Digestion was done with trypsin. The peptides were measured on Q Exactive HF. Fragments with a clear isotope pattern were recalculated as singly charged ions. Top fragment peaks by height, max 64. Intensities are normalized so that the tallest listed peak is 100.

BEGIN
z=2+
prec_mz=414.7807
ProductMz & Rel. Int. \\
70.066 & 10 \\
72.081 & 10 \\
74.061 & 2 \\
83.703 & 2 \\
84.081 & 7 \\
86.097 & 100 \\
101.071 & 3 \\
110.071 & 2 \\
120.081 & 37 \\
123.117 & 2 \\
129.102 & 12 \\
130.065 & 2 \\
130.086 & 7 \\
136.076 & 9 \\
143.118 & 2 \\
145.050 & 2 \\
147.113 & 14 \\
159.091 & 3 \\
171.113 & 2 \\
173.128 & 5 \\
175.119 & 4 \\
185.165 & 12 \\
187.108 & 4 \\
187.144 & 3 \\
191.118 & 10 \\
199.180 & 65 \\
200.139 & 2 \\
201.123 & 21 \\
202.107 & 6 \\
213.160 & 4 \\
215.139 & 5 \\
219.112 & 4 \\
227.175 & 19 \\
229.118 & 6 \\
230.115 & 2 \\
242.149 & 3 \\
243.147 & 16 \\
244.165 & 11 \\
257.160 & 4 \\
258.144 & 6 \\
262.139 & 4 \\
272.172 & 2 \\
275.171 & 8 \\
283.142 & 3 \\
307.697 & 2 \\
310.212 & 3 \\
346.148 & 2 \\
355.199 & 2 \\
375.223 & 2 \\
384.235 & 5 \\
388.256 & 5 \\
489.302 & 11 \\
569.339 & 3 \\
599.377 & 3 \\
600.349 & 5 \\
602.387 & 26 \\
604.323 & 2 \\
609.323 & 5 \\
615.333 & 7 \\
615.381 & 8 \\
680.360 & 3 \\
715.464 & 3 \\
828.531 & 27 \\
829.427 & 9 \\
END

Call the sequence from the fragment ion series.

The precursor sits at m/z 414.7807 with charge 2+, so the neutral mass is 827.547 Da.

Series: y; read from: C-terminus; start: water plus a proton (19.018):
y1 147.113: +128.095 = K
y2 275.171: +128.058 = Q
y3 388.256: +113.085 = L/I
y4 489.302: +101.046 = T
y5 602.387: +113.085 = L/I
y6 715.464: +113.077 = L/I
From the last y ion to the whole peptide (MH+): 113.09 = L/I

For the matched peptide, LIITIQK, the calculated mass is 827.548 Da. The masses do not tell L from I, so that choice is not read from the ladders.

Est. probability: 99%
Labelled peaks: 74.06 is imm T; 84.08 is imm K-NH3; 86.10 is imm L/I; 101.07 is imm Q; 129.10 is y(1)-H2O; 130.09 is y(1)-NH3; 147.11 is y(1); 187.14 is int. IT-CO; 199.18 is a(2); 215.14 is int. IT; 227.18 is b(2); 242.15 is int. IQ; 257.16 is y(2)-H2O; 258.14 is y(2)-NH3; 275.17 is y(2); 388.26 is y(3); 489.30 is y(4); 602.39 is y(5); 715.46 is y(6)